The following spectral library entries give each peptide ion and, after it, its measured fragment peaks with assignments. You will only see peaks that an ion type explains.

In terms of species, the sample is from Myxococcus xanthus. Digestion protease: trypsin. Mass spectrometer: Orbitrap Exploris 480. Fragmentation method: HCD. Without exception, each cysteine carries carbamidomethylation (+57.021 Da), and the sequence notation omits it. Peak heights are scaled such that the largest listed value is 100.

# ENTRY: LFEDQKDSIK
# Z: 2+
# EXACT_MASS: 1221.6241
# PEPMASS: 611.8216
962.481 | 100 y8;
555.277 | 69 y9²⁺;
833.435 | 49 y7;
261.160 | 42 b2;
1109.547 | 28 y9;
472.738 | 24 y8-H2O²⁺;
718.415 | 20 y6;
481.746 | 20 y8²⁺;
347.228 | 16 y3;
944.470 | 15 y8-H2O;
417.225 | 13 y7²⁺;
462.254 | 13 y4;
701.380 | 12 y6-NH3
Chance of being right: 0.99

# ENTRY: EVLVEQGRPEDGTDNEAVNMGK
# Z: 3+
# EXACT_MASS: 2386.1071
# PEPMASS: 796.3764
973.931 | 100 y18²⁺;
1023.467 | 57 y19²⁺;
1080.012 | 56 y20²⁺;
342.203 | 45 b3;
845.378 | 35 y16²⁺;
909.408 | 31 y17²⁺;
449.219 | 28 y4;
324.191 | 27 b3-H2O;
964.914 | 19 y18-H2O²⁺;
900.906 | 16 y17-NH3²⁺;
619.324 | 15 y6;
1135.521 | 12 y11;
423.260 | 11 b4-H2O;
862.418 | 10 y8;
548.290 | 10 y5;
335.177 | 9 y3;
900.416 | 8 y17-H2O²⁺;
748.377 | 7 y7;
977.449 | 7 y9;
816.875 | 6 y15²⁺
Chance of being right: 0.99

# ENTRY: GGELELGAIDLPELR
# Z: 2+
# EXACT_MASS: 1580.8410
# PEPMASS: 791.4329
983.551 | 100 y9;
1096.635 | 53 y10;
627.382 | 38 y5;
742.409 | 34 y6;
514.298 | 31 y4;
855.495 | 29 y7;
1225.680 | 24 y11;
486.219 | 22 b5;
926.533 | 21 y8;
357.176 | 16 b4;
727.364 | 12 b8;
468.209 | 11 b5-H2O;
288.202 | 10 y2;
300.156 | 9 int(GEL);
329.182 | 8 a4;
599.306 | 7 b6;
458.226 | 6 a5;
571.309 | 6 a6;
497.274 | 5 y4-NH3;
339.164 | 4 b4-H2O;
709.348 | 4 b8-H2O;
656.325 | 4 b7;
581.289 | 4 b6-H2O;
356.219 | 3 int(LEL);
1207.666 | 3 y11-H2O;
782.424 | 3 precursor-H2O²⁺
Chance of being right: 0.90

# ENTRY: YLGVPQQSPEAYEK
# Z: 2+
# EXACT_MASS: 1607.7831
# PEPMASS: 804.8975
1176.552 | 100 y10;
334.176 | 65 b3;
588.780 | 43 y10²⁺;
277.155 | 35 b2;
405.250 | 33 a4;
736.351 | 13 y6;
823.384 | 9 y7;
951.441 | 9 y8;
1332.644 | 7 y12;
433.245 | 7 b4;
580.267 | 6 y10-NH3²⁺;
354.176 | 5 int(PQQ);
934.418 | 4 y8-NH3;
1159.537 | 4 y10-NH3;
441.208 | 3 int(PQQS);
1079.503 | 3 y9;
270.180 | 3 int(LGV);
510.252 | 3 y4;
276.155 | 3 y2;
1158.542 | 2 y10-H2O;
667.303 | 2 int(PQQSPE);
439.217 | 2 y3;
1062.476 | 2 y9-NH3;
638.314 | 2 y11²⁺;
258.146 | 2 y2-H2O;
933.424 | 1 y8-H2O;
325.186 | 1 int(VPQ);
531.248 | 1 y9-H2O²⁺;
1275.625 | 1 y11;
579.779 | 1 y10-H2O²⁺
Chance of being right: 0.99